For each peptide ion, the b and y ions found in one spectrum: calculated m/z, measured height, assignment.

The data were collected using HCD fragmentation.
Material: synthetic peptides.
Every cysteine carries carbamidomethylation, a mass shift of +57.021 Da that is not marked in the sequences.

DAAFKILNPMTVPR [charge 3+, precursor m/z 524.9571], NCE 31
m/z=472.288 | intensity=100.0 | ann=y4
m/z=700.381 | intensity=67.0 | ann=y6
m/z=350.694 | intensity=42.0 | ann=y6^2+
m/z=873.483 | intensity=36.0 | ann=b8
m/z=187.071 | intensity=33.0 | ann=b2
m/z=603.328 | intensity=25.0 | ann=y5
m/z=272.172 | intensity=17.0 | ann=y2
m/z=646.356 | intensity=15.0 | ann=b6
m/z=927.508 | intensity=13.0 | ann=y8
m/z=258.108 | intensity=12.0 | ann=b3
m/z=371.240 | intensity=11.0 | ann=y3
m/z=759.440 | intensity=11.0 | ann=b7
m/z=814.424 | intensity=10.0 | ann=y7
m/z=658.381 | intensity=8.0 | ann=y11^2+
m/z=693.900 | intensity=8.0 | ann=y12^2+
m/z=175.119 | intensity=7.0 | ann=y1
m/z=584.847 | intensity=7.0 | ann=y10^2+
m/z=1040.592 | intensity=7.0 | ann=y9
m/z=405.177 | intensity=6.0 | ann=b4
m/z=437.245 | intensity=5.0 | ann=b8^2+
m/z=485.771 | intensity=2.0 | ann=b9^2+
m/z=533.272 | intensity=2.0 | ann=b5

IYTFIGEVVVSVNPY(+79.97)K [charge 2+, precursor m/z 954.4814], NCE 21
m/z=1270.608 | intensity=100.0 | ann=y11
m/z=787.339 | intensity=83.0 | ann=y6
m/z=487.195 | intensity=68.0 | ann=y3
m/z=601.238 | intensity=48.0 | ann=y4
m/z=886.407 | intensity=48.0 | ann=y7
m/z=985.475 | intensity=46.0 | ann=y8
m/z=816.408 | intensity=35.0 | ann=y14^2+
m/z=638.355 | intensity=32.0 | ann=b5
m/z=923.487 | intensity=31.0 | ann=b8
m/z=1121.624 | intensity=31.0 | ann=b10
m/z=1022.556 | intensity=29.0 | ann=b9
m/z=390.142 | intensity=28.0 | ann=y2
m/z=1383.692 | intensity=25.0 | ann=y12
m/z=1084.544 | intensity=24.0 | ann=y9
m/z=525.271 | intensity=23.0 | ann=b4
m/z=1421.767 | intensity=14.0 | ann=b13
m/z=700.307 | intensity=12.0 | ann=y5
m/z=824.419 | intensity=10.0 | ann=b7
m/z=1213.586 | intensity=9.0 | ann=y10
m/z=147.113 | intensity=8.0 | ann=y1
m/z=378.202 | intensity=8.0 | ann=b3

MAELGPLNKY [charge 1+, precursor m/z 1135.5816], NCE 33
m/z=691.377 | intensity=100.0 | ann=y6
m/z=634.356 | intensity=99.0 | ann=y5
m/z=332.127 | intensity=59.0 | ann=b3
m/z=804.461 | intensity=54.0 | ann=y7
m/z=424.219 | intensity=47.0 | ann=y3
m/z=712.370 | intensity=25.0 | ann=b7
m/z=310.176 | intensity=24.0 | ann=y2
m/z=599.286 | intensity=23.0 | ann=b6
m/z=203.085 | intensity=21.0 | ann=b2
m/z=502.233 | intensity=20.0 | ann=b5
m/z=933.504 | intensity=18.0 | ann=y8
m/z=826.413 | intensity=15.0 | ann=b8
m/z=445.212 | intensity=12.0 | ann=b4
m/z=954.508 | intensity=12.0 | ann=b9
m/z=1004.541 | intensity=9.0 | ann=y9
m/z=537.303 | intensity=5.0 | ann=y4

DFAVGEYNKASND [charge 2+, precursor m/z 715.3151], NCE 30
m/z=334.140 | intensity=100.0 | ann=b3
m/z=263.103 | intensity=80.0 | ann=b2
m/z=997.422 | intensity=47.0 | ann=y9
m/z=811.358 | intensity=14.0 | ann=y7
m/z=1096.491 | intensity=14.0 | ann=y10
m/z=534.252 | intensity=9.0 | ann=y5
m/z=648.295 | intensity=9.0 | ann=y6
m/z=248.088 | intensity=8.0 | ann=y2
m/z=433.208 | intensity=6.0 | ann=b4
m/z=134.045 | intensity=5.0 | ann=y1
m/z=1167.528 | intensity=5.0 | ann=y11
m/z=940.401 | intensity=4.0 | ann=y8
m/z=1095.510 | intensity=4.0 | ann=b10
m/z=619.272 | intensity=3.0 | ann=b6
m/z=1182.543 | intensity=3.0 | ann=b11
m/z=406.157 | intensity=2.0 | ann=y4
m/z=548.749 | intensity=2.0 | ann=y10^2+

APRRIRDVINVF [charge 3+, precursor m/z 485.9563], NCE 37
m/z=596.357 | intensity=100.0 | ann=b10^2+
m/z=166.086 | intensity=34.0 | ann=y1
m/z=539.336 | intensity=16.0 | ann=b9^2+
m/z=433.259 | intensity=14.0 | ann=b7^2+
m/z=375.746 | intensity=11.0 | ann=b6^2+
m/z=482.794 | intensity=11.0 | ann=b8^2+
m/z=566.335 | intensity=7.0 | ann=y9^2+
m/z=265.155 | intensity=3.0 | ann=y2
m/z=645.891 | intensity=3.0 | ann=b11^2+
m/z=169.097 | intensity=2.0 | ann=b2
m/z=325.198 | intensity=1.0 | ann=b3
m/z=481.299 | intensity=1.0 | ann=b4

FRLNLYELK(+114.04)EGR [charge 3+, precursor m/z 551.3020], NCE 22
m/z=603.321 | intensity=100.0 | ann=y4
m/z=644.388 | intensity=83.0 | ann=b5
m/z=845.448 | intensity=78.0 | ann=y6
m/z=936.494 | intensity=78.0 | ann=b7
m/z=361.183 | intensity=72.0 | ann=y3
m/z=716.405 | intensity=72.0 | ann=y5
m/z=358.706 | intensity=56.0 | ann=y5^2+
m/z=807.451 | intensity=45.0 | ann=b6
m/z=646.362 | intensity=44.0 | ann=b9^2+
m/z=468.751 | intensity=41.0 | ann=b7^2+
m/z=232.140 | intensity=31.0 | ann=y2
m/z=404.229 | intensity=27.0 | ann=b6^2+
m/z=1049.578 | intensity=25.0 | ann=b8
m/z=423.227 | intensity=24.0 | ann=y6^2+
m/z=302.164 | intensity=22.0 | ann=y4^2+
m/z=504.759 | intensity=21.0 | ann=y7^2+
m/z=710.883 | intensity=18.0 | ann=b10^2+
m/z=531.304 | intensity=16.0 | ann=b4
m/z=525.293 | intensity=14.0 | ann=b8^2+
m/z=739.394 | intensity=8.0 | ann=b11^2+
m/z=1008.511 | intensity=7.0 | ann=y7
m/z=322.698 | intensity=6.0 | ann=b5^2+
m/z=175.119 | intensity=5.0 | ann=y1
m/z=674.865 | intensity=5.0 | ann=y10^2+
m/z=561.301 | intensity=4.0 | ann=y8^2+

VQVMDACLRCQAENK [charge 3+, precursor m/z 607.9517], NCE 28
m/z=797.860 | intensity=100.0 | ann=y13^2+
m/z=748.326 | intensity=42.0 | ann=y12^2+
m/z=228.134 | intensity=34.0 | ann=b2
m/z=682.806 | intensity=17.0 | ann=y11^2+
m/z=625.292 | intensity=12.0 | ann=y10^2+
m/z=749.325 | intensity=12.0 | ann=y6
m/z=861.890 | intensity=9.0 | ann=y14^2+
m/z=261.156 | intensity=8.0 | ann=y2
m/z=327.203 | intensity=6.0 | ann=b3
m/z=147.113 | intensity=3.0 | ann=y1
m/z=589.774 | intensity=3.0 | ann=y9^2+
m/z=461.235 | intensity=2.0 | ann=y4
m/z=905.426 | intensity=1.0 | ann=y7